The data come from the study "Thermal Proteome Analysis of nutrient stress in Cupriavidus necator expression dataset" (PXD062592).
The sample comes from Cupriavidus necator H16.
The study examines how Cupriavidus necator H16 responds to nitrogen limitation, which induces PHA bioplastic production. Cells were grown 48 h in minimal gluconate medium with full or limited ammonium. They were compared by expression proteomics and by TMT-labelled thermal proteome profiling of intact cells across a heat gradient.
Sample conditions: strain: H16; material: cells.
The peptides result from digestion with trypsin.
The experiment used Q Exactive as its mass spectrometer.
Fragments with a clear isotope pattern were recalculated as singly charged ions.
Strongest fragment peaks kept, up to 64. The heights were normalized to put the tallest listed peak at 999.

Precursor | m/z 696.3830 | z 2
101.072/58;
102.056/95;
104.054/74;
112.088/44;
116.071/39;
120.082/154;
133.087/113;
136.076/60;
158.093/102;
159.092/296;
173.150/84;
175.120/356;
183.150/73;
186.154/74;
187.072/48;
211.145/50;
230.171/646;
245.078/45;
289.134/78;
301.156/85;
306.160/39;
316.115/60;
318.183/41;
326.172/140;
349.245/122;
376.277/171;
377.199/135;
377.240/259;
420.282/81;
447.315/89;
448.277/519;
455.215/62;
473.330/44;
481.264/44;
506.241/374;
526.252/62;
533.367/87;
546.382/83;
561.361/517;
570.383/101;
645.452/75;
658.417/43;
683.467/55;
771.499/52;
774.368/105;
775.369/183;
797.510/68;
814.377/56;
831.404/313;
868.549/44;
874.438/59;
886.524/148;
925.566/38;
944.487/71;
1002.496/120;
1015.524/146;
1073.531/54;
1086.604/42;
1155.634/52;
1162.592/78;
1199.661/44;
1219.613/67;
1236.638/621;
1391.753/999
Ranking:
1. [TMT6plex]-FAIPIDEAMR	99%
Modifications: a TMT 6/10/11-plex tag on the N-terminus | Theoretical neutral mass: 1390.7482 Da | Explained intensity: 66% | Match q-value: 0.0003 | Protein's organism: Cupriavidus necator | Cleavage: one end was not made by the enzyme
Explained peaks:
102.056	imm(E)
104.054	imm(M)
112.088	imm(R-NH3)
120.082	imm(F)
158.093	y1-NH3
175.120	y1
183.150	internal IP-CO
211.145	internal IP
230.171	tag ion
245.078	internal DE
289.134	y2-NH3
306.160	y2
316.115	internal DEA
326.172	internal PID
349.245	a1
377.199	y3
377.240	b1
420.282	a2
448.277	b2
455.215	internal PIDE
506.241	y4
526.252	internal PIDEA
533.367	a3
561.361	b3
658.417	b4
771.499	b5
814.377	y7-NH3
831.404	y7
886.524	b6
944.487	y8
1015.524	y9
1086.604	b8
1391.753	precursor